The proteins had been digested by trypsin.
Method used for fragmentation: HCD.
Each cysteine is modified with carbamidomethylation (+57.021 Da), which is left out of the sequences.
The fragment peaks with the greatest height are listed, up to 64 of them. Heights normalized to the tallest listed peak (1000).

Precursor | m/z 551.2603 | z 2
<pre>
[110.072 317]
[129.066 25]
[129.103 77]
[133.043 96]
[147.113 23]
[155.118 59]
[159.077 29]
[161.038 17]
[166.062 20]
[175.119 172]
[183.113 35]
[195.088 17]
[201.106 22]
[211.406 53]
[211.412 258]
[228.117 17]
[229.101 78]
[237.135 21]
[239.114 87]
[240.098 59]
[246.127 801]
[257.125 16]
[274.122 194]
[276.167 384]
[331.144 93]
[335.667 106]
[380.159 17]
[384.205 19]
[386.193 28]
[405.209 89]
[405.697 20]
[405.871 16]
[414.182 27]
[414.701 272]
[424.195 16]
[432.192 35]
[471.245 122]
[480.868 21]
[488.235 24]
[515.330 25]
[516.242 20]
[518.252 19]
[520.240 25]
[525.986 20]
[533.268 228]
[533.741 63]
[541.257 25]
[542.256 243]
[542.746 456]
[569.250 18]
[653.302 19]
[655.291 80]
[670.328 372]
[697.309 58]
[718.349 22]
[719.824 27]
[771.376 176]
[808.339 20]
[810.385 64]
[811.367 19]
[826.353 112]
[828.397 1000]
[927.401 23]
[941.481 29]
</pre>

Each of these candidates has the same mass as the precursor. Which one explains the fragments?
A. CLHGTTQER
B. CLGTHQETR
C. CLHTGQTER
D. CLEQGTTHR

B
b and y ions matched in the spectrum: 9 for A, 19 for B, 11 for C and 7 for D.

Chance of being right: 0.99
Interpreted peaks: 110.072 is H immonium, 133.043 is a(1), 159.077 is int(GT), 175.119 is y(1), 239.114 is int(TH), 246.127 is a(2), 274.122 is b(2), 276.167 is y(2), 331.144 is b(3), 335.667 is y(5)(2+), 386.193 is y(6)(2+), 405.209 is y(3), 405.697 is y(7)-H2O(2+), 414.182 is b(4)-H2O, 414.701 is y(7)(2+), 424.195 is int(GTHQ), 432.192 is b(4), 471.245 is y(8)(2+), 516.242 is y(4)-NH3, 533.268 is y(4), 541.257 is a(5), 542.256 is precursor-H2O(2+), 542.746 is precursor-NH3(2+), 569.250 is b(5), 653.302 is y(5)-NH3, 670.328 is y(5), 697.309 is b(6), 771.376 is y(6), 808.339 is b(7)-H2O, 810.385 is y(7)-H2O, 811.367 is y(7)-NH3, 826.353 is b(7), 828.397 is y(7), 927.401 is b(8), 941.481 is y(8)